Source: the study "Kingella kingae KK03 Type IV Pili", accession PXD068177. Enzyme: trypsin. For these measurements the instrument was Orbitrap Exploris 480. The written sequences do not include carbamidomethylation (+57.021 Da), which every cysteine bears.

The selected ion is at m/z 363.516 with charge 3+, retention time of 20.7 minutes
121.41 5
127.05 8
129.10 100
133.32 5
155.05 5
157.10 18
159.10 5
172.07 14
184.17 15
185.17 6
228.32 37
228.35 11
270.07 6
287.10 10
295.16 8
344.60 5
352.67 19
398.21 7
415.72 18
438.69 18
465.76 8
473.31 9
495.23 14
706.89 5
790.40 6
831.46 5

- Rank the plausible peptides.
  VLGDDREER (almost certain, 99%)

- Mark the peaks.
  a(2) (185.17), y(4)^2 (295.16), y(5)^2 (352.67), y(7)^2 (438.69), y(8)^2 (495.23)

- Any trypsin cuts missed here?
  Cleavage did not occur after R6; the total is 1.

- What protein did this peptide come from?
  RNA-binding protein HI_1333 (NCTC10529_00990, A0AAX2J324), residues 55 to 63.